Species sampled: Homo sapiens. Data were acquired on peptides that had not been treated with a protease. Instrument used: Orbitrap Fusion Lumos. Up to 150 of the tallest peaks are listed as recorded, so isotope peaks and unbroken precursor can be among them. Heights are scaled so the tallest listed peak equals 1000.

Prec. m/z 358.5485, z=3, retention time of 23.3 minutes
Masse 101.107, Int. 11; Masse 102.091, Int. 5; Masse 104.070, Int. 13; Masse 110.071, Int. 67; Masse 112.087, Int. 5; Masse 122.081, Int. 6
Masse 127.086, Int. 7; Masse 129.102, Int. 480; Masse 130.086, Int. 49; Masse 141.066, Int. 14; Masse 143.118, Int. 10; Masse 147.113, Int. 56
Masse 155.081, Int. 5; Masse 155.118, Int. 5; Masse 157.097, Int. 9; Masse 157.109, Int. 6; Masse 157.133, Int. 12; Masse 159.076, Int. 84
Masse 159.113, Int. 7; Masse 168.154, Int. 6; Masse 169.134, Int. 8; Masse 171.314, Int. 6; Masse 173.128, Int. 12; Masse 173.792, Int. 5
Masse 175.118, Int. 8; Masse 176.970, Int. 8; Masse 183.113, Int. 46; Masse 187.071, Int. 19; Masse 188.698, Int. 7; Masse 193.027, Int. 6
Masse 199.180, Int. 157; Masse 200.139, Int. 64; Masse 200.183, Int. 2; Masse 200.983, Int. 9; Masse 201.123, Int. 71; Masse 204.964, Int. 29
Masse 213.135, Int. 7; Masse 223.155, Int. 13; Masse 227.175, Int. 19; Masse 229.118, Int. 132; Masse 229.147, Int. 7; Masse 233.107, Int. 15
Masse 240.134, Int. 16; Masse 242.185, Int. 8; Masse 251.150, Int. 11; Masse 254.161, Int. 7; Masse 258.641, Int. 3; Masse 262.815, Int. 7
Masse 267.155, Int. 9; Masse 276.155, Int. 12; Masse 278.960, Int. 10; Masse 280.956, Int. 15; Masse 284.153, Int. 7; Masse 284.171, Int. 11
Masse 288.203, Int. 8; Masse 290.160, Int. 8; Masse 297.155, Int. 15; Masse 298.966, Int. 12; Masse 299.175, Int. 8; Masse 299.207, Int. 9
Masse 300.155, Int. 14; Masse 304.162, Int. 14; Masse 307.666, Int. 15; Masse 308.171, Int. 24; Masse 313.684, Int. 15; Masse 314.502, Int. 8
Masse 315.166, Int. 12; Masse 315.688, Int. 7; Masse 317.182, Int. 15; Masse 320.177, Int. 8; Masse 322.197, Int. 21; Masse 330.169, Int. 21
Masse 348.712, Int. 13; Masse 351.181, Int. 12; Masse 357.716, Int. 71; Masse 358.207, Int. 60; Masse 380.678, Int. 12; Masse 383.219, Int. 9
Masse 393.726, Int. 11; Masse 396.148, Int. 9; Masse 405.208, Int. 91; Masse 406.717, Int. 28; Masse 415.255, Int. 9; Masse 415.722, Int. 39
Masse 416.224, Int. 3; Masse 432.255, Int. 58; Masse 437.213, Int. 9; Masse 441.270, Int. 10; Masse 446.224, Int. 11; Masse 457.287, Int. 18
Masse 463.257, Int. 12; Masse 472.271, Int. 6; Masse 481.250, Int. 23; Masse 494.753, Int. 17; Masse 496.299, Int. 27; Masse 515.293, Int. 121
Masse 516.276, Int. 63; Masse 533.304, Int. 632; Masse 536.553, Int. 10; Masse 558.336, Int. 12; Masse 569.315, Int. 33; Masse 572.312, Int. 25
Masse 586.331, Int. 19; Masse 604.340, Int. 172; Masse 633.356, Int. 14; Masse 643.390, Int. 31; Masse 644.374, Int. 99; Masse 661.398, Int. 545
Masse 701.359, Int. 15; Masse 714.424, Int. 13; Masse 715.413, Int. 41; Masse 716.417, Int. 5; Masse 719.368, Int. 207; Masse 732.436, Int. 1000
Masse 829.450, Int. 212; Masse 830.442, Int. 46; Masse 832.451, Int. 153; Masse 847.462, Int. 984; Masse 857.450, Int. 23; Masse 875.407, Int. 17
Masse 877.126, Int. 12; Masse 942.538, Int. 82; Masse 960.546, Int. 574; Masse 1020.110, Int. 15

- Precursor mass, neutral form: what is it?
  Multiplying (m/z − 1.00728) by 3 gives a neutral mass of 1072.624 Da.

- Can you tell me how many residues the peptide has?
  Length: 9 residues.

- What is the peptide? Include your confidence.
  ILDAKTREK 99%

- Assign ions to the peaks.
    147.113 y1
  276.155 y2
  432.255 y3
  533.304 y4
  267.155 y4^2
  661.398 y5
  732.436 y6
  847.462 y7
  960.546 y8
  227.175 b2
  129.102 y1-H2O
  130.086 y1-NH3
  515.293 y4-H2O
  516.276 y4-NH3
  258.641 y4-NH3^2
  643.390 y5-H2O
  644.374 y5-NH3
  322.197 y5-H2O^2
  714.424 y6-H2O
  715.413 y6-NH3
  829.450 y7-H2O
  830.442 y7-NH3
  415.722 y7-NH3^2
  942.538 y8-H2O
  199.180 a2
  159.076 internal-DA-CO
  187.071 internal-DA
  200.139 internal-AK
  201.123 internal-LD-CO
  229.118 internal-LD
  300.155 internal-LDA
  315.166 internal-DAK
  457.287 internal-AKTR
  101.107 immonium K
  112.087 immonium R-NH3
  200.183 a2 isotope
  416.224 y7-NH3^2 isotope
  716.417 y6-NH3 isotope

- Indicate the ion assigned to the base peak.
  The peak at m/z 732.436 belongs to y6, i.e. the last 6 residues (AKTREK), charge 1+.

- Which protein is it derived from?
  Very-long-chain enoyl-CoA reductase (TECR, Q9NZ01), residues 8 to 16.

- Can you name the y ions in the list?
  y1, y2, y3, y4, y5, y6, y7 and y8.

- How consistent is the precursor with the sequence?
  Calculated m/z 358.5486 implies an error of -0.4 ppm.